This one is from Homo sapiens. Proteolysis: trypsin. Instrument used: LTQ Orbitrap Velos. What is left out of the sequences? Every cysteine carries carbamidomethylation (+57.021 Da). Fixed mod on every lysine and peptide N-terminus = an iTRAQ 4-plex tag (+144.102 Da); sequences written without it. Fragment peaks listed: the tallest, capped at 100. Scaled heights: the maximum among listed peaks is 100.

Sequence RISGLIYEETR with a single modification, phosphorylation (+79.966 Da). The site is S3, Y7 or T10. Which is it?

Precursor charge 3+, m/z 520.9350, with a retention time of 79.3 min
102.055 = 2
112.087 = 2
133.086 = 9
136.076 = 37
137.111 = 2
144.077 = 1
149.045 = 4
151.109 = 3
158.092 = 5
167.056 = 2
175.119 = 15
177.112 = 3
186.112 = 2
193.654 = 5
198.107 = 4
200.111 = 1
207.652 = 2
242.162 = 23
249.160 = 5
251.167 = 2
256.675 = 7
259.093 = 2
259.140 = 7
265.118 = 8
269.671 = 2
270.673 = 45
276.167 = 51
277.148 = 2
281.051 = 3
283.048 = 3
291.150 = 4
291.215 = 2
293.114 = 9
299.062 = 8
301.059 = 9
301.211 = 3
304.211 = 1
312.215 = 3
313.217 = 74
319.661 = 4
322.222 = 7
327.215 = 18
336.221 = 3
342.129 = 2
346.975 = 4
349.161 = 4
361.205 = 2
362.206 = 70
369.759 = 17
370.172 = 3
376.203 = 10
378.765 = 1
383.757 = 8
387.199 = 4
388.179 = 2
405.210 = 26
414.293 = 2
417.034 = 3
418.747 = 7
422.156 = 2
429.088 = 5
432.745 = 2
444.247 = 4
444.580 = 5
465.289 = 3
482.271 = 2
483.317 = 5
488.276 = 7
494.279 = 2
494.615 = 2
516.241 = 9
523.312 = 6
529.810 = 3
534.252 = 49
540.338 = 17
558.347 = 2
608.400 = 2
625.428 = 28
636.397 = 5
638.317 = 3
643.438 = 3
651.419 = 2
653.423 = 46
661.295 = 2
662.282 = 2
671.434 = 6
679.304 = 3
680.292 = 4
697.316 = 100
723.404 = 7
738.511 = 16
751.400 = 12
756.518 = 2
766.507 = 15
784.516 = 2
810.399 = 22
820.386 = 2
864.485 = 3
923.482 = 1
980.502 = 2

RIS(ph)GLIYEETR, modified at S3. For y5 at 697.316, b5 at 751.400 and y6 at 810.399, S3 gives a match and placement on Y7 gives none. Supporting ion data: y2 at 276.167, y4 at 534.252 and y5 at 697.316. Fit: S3, not T10.

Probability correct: 0.99
Ions assigned: imm(E) = 102.055, imm(R-NH3) = 112.087, imm(Y) = 136.076, b1^2 = 151.109, y1-NH3 = 158.092, y1 = 175.119, b2^2 = 207.652, b3-H3PO4^2 = 242.162, internal-EE = 259.093, y2-NH3 = 259.140, internal-YE-CO = 265.118, b4-H3PO4^2 = 270.673, y2 = 276.167, b3^2 = 291.150, internal-YE = 293.114, b1 = 301.211, b4^2 = 319.661, b5-H3PO4^2 = 327.215, y5^2 = 349.161, b5^2 = 376.203, b6-H3PO4^2 = 383.757, y3-H2O = 387.199, y3-NH3 = 388.179, y3 = 405.210, b2 = 414.293, internal-YEE = 422.156, b6^2 = 432.745, b7-H3PO4^2 = 465.289, b3-H3PO4 = 483.317, prec-H3PO4^3 = 488.276, y4-H2O = 516.241, b8-H3PO4^2 = 529.810, y4 = 534.252, b4-H3PO4 = 540.338, b4 = 638.317, b5-H3PO4 = 653.423, y5-H2O = 679.304, y5-NH3 = 680.292, y5 = 697.316, a5 = 723.404, b5 = 751.400, b6-H3PO4 = 766.507, y6 = 810.399, b6 = 864.485, y7 = 923.482, y8 = 980.502